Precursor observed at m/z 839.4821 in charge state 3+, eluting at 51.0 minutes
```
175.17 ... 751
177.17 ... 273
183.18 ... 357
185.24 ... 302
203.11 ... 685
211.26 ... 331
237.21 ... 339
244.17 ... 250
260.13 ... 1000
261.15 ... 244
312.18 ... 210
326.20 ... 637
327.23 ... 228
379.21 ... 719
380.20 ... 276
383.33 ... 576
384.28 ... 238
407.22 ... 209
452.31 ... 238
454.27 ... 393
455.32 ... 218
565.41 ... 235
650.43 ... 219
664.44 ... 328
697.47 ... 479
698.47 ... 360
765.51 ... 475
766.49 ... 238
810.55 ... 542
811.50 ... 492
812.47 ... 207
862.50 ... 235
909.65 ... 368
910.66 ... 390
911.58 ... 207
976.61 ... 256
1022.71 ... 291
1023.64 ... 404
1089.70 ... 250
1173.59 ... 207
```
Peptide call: AMGFPLDKPVDPLLLVLSNIHVK
Confidence in the match: fairly confident
Molecular formula: C118H194N28O30S
Theoretical neutral mass: 2515.4236 Da
Share of listed intensity explained: 36%
Bonds covered: 8 of 22
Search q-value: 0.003
Protein match: Hexamerin 70b (Hex70b, Q6J4Q1)
Species: Apis mellifera
Observed mass: 2515.424 Da
Residues the ladder does not order: A1-M2, P5-L14, S18-I20, H21-K23
Ions assigned:
- a2, 175.17
- b2, 203.11
- b3, 260.13
- y3, 383.33
- b4, 407.22
- y6, 697.47
- y7, 810.55
- y8, 909.65
- b17++, 910.66
- y9, 1022.71

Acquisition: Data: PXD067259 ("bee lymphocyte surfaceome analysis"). Species of origin: Apis mellifera. Sample details: material: hemocytes; extract: cell-surface tryptic shaving peptides. The protease here was trypsin. Instrument and fragmentation method: Orbitrap Exploris 240, HCD. Low-resolution MS/MS; allow 0.5 m/z on fragment masses.